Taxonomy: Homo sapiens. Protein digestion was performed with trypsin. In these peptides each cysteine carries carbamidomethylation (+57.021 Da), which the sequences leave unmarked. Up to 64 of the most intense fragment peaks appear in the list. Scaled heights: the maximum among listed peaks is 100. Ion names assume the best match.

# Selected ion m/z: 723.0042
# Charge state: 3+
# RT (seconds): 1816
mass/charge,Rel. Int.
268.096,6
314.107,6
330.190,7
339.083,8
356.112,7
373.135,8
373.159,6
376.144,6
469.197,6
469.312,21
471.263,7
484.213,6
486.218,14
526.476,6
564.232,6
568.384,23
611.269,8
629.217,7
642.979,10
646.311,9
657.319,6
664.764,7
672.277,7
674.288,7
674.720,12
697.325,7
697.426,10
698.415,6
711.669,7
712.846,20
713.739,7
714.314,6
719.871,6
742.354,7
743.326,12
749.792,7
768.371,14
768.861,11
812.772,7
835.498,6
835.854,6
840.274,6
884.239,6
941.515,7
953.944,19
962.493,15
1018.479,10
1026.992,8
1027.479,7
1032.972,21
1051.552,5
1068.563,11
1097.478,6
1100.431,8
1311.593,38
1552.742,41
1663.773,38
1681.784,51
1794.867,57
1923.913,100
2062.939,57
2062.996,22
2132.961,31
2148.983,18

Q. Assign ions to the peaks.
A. 356.112 = b(3)-NH3, 373.135 = b(3), 469.197 = b(4)-NH3, 469.312 = y(4), 486.218 = b(4), 568.384 = y(5), 697.426 = y(6), 712.846 = y(11)²⁺, 743.326 = b(6), 953.944 = y(15)-NH3²⁺, 1018.479 = y(16)-NH3²⁺, 1026.992 = y(16)²⁺, 1051.552 = y(9)-NH3, 1068.563 = y(9), 1311.593 = y(10), 1552.742 = y(12), 1663.773 = y(13)-H2O, 1681.784 = y(13), 1794.867 = y(14), 1923.913 = y(15)

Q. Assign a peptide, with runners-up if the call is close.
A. NEELEQLY(+79.97)QDQEVPKPK
How sure: 99%